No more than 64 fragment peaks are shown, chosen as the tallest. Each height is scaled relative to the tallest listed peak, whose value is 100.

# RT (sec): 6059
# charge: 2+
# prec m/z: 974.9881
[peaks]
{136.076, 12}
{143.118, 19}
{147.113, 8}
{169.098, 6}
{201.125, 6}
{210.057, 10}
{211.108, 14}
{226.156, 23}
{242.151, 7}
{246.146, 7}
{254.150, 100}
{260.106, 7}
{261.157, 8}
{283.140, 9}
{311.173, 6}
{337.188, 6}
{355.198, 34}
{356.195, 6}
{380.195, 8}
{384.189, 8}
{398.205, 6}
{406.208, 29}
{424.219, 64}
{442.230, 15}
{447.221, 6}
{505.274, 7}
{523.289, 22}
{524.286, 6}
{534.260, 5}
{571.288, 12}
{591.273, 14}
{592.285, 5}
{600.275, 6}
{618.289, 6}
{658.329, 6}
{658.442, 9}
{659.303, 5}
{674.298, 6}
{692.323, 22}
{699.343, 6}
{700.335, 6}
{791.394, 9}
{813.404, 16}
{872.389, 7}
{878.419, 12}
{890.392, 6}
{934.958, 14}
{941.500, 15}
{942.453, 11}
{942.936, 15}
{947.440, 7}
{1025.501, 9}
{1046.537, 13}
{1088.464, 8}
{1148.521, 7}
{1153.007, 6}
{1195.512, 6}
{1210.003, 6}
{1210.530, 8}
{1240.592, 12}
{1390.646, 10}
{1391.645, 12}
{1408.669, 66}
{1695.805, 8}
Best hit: (+26)-VQTSVPANTFSVTGSADNK
Conf.: 90%
Modified residues: an acetaldehyde adduct on the N-terminus; Calculated mass: 1947.9538 Da; Explained intensity: 59%; Bond coverage: 14 of 18; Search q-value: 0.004; Protein: Transcription factor BTF3 homolog (icd-1, Q18885); Organism: Caenorhabditis elegans; Residues whose order the peaks leave open: V1-Q2, P6-A7, N8-T9, A16-D17
Fragment ions: 147.113 = y1, 261.157 = y2, 447.221 = y4, 534.260 = y5, 591.273 = y6, 692.323 = y7, 791.394 = y8, 878.419 = y9, 1025.501 = y10, 1240.592 = y12, 1408.669 = y14, 1695.805 = y17, 254.150 = b2, 355.198 = b3, 442.230 = b4, 1390.646 = y14-H2O, 1391.645 = y14-NH3, 337.188 = b3-H2O, 424.219 = b4-H2O, 523.289 = b5-H2O, 226.156 = a2, 169.098 = internal PA, 201.125 = internal VT, 283.140 = internal PAN, 384.189 = internal PANT, 618.289 = internal PANTFS

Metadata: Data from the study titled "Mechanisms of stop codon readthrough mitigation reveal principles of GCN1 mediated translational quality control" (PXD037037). Organisms in this study: Caenorhabditis elegans and Homo sapiens. Digestion enzyme: trypsin. Mass spectrometer Q Exactive HF, fragmentation HCD.